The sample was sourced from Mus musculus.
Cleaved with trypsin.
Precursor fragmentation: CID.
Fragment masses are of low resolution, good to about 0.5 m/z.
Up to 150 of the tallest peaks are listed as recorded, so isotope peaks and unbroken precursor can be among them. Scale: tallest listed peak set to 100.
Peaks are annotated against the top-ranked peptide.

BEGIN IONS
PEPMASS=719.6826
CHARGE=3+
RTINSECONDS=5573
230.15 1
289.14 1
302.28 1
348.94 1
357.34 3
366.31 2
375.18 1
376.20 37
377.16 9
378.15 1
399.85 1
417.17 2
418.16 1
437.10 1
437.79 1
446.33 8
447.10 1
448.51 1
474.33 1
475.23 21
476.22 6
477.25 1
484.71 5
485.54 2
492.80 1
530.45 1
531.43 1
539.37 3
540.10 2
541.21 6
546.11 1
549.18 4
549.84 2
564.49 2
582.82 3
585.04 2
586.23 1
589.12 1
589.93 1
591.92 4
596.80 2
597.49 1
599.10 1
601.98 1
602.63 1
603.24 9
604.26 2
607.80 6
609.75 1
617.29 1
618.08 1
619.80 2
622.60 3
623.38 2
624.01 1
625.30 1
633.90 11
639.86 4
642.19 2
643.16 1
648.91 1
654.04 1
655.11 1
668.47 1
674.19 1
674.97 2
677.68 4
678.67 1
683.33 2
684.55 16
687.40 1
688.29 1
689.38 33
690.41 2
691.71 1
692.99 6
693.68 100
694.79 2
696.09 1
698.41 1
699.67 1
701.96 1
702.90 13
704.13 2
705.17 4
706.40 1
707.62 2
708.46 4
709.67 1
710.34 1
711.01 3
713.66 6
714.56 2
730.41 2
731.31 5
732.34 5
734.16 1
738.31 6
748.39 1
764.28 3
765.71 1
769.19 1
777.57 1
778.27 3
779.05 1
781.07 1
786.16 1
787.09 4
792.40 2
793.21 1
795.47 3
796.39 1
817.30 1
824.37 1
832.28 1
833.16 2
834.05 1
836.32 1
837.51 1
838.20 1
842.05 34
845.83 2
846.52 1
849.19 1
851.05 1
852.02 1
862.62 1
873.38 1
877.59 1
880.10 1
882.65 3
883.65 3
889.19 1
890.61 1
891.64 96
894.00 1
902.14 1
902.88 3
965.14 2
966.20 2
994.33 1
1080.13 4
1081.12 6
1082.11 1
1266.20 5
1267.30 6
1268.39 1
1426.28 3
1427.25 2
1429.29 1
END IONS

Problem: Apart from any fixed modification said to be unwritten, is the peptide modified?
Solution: Yes, this peptide has a TMT 6/10/11-plex tag on the N-terminus, carbamidomethylation on C9 and a TMT 6/10/11-plex tag on K13.

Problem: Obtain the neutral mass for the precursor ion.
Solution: Mass (neutral) 2156.026 Da, computed as (m/z − 1.00728) × 3.

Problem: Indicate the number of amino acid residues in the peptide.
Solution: It contains 13 residues.

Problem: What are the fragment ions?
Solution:
mz,ion
376.20,y1 +K[TMT6plex]
475.23,y2 +V
603.24,y3 +Q
731.31,y4 +Q
366.31,y4 2+
446.33,y5 2+ +C[Carbamidomethyl]
539.37,y6 2+ +W
633.90,b8 2+
1426.28,b9 +C[Carbamidomethyl]
842.05,b11 2+ +QQ
891.64,b12 2+ or y5
377.16,y1 iso1
476.22,y2 iso1
604.26,y3 iso1
1427.25,b9 iso1

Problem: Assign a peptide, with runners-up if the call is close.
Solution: [TMT6plex]-TEEDFNDWC[Carbamidomethyl]QQVK[TMT6plex], firm

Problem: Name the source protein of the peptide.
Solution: Cysteine protease ATG4B (Atg4b, Q8BGE6), residues 325 to 337.

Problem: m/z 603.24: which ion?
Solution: m/z 603.24 is y3: the last 3 residues (QVK), charge 1+.

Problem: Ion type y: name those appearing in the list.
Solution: y1, y2, y3, y4, y5 and y6.